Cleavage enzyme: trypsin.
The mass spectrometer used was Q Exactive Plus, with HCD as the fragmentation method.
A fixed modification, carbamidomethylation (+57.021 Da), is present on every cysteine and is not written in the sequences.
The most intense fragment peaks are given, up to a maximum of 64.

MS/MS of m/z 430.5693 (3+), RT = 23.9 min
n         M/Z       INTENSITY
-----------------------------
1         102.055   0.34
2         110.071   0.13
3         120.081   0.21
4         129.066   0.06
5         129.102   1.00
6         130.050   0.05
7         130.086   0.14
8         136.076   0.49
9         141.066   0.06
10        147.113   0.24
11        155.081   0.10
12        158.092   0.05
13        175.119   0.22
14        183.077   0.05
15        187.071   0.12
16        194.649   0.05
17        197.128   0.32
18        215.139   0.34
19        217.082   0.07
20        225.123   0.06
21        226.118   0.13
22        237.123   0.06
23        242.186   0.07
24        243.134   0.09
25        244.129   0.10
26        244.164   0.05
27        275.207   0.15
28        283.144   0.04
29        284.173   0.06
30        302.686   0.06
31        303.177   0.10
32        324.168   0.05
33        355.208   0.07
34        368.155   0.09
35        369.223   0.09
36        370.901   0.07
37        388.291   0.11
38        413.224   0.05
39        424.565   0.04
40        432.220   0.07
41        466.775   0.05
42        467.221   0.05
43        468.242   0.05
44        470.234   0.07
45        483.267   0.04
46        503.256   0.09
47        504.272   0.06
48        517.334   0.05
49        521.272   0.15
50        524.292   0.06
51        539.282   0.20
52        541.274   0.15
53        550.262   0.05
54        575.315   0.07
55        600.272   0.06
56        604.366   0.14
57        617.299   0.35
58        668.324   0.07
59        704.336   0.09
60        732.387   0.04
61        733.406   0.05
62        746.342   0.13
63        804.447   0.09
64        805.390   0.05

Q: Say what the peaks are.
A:
129.102 y1-H2O
215.139 a2
102.055 a1
147.113 y1
539.282 b5-H2O
275.207 y2
604.366 y5
130.086 y1-NH3
388.291 y3
243.134 b2
804.447 y7
668.324 b6-H2O
225.123 b2-H2O
302.686 y5(2+)
524.292 y9(2+)
733.406 y6
468.242 b4-H2O
517.334 y4
194.649 y3(2+)
466.775 y8(2+)
424.565 prec-H2O(3+)

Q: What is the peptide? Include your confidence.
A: ELDKAESEIKK
Estimated probability: 99%
Further peaks fit a co-eluting peptide: QAGEVTYADAHK (3+, m/z 430.54): y2 284.173, y3 355.208, y4 470.234, y5 541.274, y6 704.336